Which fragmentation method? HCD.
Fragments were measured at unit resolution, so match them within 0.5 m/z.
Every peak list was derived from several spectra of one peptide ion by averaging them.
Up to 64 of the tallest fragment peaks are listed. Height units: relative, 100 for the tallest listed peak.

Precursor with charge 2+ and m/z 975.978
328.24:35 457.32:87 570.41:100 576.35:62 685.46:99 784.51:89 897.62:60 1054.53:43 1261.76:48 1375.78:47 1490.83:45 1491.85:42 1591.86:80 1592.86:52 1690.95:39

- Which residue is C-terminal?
  Lysine (K)

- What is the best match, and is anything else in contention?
  PYVTDNSNYIVDLYFK, probability 99%

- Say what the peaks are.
  457.32 [y3], 570.41 [y4], 576.35 [b5], 685.46 [y5], 784.51 [y6], 897.62 [y7], 1054.53 [b9], 1261.76 [y10], 1375.78 [y11], 1490.83 [y12], 1491.85 [y12 13C], 1591.86 [y13], 1592.86 [y13 13C], 1690.95 [y14]

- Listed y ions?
  y3, y4, y5, y6, y7, y10, y11, y12, y13 and y14.

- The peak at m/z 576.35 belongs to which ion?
  m/z 576.35 = b5; the first 5 residues (PYVTD), charge 1+.